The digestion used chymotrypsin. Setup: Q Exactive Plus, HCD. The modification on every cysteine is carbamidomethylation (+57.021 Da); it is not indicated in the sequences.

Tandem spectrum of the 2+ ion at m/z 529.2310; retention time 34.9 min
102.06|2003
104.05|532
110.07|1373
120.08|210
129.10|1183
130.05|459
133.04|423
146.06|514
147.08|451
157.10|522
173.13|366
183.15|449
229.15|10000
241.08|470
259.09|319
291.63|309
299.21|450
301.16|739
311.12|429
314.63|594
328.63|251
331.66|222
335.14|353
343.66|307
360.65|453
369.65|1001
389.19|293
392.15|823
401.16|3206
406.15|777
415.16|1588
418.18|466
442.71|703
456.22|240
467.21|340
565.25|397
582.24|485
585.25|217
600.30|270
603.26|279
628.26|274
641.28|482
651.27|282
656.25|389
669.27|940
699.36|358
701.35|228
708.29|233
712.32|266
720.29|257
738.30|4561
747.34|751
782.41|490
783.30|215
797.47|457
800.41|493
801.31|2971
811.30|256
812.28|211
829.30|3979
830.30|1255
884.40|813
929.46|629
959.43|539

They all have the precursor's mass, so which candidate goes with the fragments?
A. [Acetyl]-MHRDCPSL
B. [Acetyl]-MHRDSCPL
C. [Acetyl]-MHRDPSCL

Result: B, [Acetyl]-MHRDSCPL. Tally of matched b and y ions: 7 for A, 13 for B and 7 for C.

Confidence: 0.99
Labelled peaks: y2 at 229.15 | y3 at 389.19 | y6 at 747.34 | y7 at 884.40 | y7++ at 442.71 | b2 at 311.12 | b3 at 467.21 | b4 at 582.24 | b4++ at 291.63 | b5 at 669.27 | b5++ at 335.14 | b6 at 829.30 | b6++ at 415.16 | b5-H2O at 651.27 | b6-H2O at 811.30 | b6-NH3 at 812.28 | b6-H2O++ at 406.15 | a1 at 146.06 | a5 at 641.28 | a6 at 801.31 | immonium M at 104.05 | immonium H at 110.07 | immonium C(cam) at 133.04